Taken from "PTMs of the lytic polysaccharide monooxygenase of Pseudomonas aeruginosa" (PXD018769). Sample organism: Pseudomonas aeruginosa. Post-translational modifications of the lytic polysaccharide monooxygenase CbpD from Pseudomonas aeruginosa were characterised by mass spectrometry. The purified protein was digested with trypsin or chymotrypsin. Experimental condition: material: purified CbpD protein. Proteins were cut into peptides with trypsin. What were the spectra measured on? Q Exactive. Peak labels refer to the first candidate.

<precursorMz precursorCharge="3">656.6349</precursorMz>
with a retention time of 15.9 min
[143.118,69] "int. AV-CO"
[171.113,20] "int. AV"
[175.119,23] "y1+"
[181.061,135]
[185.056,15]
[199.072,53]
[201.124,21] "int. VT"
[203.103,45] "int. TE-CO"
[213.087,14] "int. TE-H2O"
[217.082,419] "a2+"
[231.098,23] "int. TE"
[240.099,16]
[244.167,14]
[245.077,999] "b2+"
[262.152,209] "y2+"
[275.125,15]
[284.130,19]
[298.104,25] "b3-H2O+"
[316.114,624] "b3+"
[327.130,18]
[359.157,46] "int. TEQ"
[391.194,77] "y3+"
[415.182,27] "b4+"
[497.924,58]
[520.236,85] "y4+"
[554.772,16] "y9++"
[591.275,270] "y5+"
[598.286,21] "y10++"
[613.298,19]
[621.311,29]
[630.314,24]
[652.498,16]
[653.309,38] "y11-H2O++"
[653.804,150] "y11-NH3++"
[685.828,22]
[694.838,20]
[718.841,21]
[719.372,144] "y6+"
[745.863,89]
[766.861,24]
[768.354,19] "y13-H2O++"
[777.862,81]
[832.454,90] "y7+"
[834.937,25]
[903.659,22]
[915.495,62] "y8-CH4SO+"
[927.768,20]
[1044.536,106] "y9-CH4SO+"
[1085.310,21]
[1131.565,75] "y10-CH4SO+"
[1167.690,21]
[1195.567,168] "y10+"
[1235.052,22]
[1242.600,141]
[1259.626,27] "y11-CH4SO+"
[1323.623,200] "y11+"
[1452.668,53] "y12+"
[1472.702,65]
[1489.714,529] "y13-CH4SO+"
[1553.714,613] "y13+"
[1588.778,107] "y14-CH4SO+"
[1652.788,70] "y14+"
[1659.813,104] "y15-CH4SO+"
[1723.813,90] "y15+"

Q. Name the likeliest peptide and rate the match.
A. DEAVTEQSEM(ox)LKAEESR - high, 99%

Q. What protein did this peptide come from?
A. Small ribosomal subunit protein bS6 (rpsF, Q9HUM9), residues 93 to 109.

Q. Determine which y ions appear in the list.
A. y1, y2, y3, y4, y5, y6, y7, y9, y10, y11, y12, y13, y14 and y15.

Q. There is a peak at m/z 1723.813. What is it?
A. The ion y15+ accounts for m/z 1723.813: the last 15 residues (AVTEQSEMLKAEESR), charge 1+.